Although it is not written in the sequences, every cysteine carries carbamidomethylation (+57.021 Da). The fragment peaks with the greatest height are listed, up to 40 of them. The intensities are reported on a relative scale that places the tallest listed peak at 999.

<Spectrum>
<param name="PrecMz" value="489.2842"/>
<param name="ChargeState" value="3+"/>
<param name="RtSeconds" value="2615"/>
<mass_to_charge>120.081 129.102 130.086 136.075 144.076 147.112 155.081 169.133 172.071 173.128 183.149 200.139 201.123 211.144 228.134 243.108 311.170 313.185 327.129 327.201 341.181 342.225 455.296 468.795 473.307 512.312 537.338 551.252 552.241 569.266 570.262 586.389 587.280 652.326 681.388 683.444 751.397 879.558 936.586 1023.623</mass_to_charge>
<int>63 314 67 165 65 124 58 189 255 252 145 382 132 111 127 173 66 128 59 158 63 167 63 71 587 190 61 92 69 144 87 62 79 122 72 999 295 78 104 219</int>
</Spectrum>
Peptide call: NGATVSGPVPLPTKK
Probability correct: 99%
Chemical formula: C65H112N18O20
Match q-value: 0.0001
Neutral mass: 1464.831 Da
Order not shown by the fragments: N1-G2, T4-V5, P8-V9, P12-K14
Peak identities:
mz,ion
129.10,y1-H2O
130.09,y1-NH3
144.08,a2
147.11,y1
155.08,int GP
172.07,b2
173.13,int TV-CO
183.15,int PL-CO
201.12,int TV
211.14,int PL
243.11,b3
327.13,b4-NH3
327.20,int PTK
341.18,int VSGP
342.23,y6^2+
455.30,y4-H2O
468.80,y9^2+
473.31,y4
512.31,y10^2+
537.34,int PLPTK
569.27,b7-H2O
586.39,y5
587.28,b7
683.44,y6
879.56,y8
936.59,y9
1023.62,y10

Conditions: Digestion enzyme: trypsin.